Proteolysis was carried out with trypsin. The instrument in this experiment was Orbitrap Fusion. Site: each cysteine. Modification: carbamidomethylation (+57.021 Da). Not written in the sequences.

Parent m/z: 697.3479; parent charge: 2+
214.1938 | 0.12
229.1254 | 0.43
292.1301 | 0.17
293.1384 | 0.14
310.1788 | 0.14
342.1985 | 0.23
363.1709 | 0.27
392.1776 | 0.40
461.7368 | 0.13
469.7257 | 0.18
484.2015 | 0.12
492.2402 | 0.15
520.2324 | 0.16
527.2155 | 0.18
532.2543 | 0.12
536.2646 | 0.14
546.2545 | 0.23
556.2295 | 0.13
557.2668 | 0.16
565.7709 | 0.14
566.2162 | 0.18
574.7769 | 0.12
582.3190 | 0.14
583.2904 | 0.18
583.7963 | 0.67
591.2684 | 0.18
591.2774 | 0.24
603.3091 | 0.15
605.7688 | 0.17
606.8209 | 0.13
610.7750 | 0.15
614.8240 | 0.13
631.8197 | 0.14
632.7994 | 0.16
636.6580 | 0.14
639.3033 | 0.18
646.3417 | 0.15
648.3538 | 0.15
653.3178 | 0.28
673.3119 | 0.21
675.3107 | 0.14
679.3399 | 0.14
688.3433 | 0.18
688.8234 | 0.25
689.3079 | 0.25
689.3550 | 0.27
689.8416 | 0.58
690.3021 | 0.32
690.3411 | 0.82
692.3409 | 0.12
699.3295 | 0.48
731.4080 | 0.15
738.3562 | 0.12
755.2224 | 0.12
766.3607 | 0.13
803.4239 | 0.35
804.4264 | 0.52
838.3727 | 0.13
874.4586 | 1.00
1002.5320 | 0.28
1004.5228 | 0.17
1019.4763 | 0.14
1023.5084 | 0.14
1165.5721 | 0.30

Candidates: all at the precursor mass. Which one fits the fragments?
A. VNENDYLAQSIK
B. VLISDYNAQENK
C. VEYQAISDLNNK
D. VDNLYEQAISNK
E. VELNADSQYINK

Option C.

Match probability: 99%
Assignments:
* 874.4586 = y8
* 690.3411 = y6
* 392.1776 = b3
* 803.4239 = y7
* 1165.5721 = y10
* 1002.5320 = y9
* 591.2774 = b5
* 673.3119 = y6-NH3
* 583.2904 = y10^2
* 688.3433 = precursor-H2O^2
* 639.3033 = y11-NH3^2
* 520.2324 = b4
* 492.2402 = a4
* 603.3091 = y5
* 574.7769 = y10-NH3^2